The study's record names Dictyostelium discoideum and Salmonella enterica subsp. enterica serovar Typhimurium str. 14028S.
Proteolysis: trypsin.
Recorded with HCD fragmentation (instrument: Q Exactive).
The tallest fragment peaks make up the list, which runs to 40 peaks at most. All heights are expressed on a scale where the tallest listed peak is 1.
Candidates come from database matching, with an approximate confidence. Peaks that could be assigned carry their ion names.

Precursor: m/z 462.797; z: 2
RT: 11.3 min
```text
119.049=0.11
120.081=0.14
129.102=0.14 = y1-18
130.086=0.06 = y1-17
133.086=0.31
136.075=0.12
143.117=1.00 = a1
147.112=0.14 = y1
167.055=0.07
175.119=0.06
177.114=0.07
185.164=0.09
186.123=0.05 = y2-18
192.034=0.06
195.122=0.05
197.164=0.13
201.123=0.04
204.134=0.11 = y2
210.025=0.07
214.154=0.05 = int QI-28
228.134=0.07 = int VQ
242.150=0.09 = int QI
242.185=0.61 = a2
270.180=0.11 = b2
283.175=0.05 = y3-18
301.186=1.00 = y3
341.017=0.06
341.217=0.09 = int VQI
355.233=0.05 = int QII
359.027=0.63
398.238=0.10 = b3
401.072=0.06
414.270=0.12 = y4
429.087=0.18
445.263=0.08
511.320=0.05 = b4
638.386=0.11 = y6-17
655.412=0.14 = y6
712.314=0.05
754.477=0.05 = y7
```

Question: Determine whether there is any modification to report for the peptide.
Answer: Yes, the following: carbamidomethylation on the N-terminus.

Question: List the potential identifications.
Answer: [Carbamidomethyl]-LVQIIPGK (90%)

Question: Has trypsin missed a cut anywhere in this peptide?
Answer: No.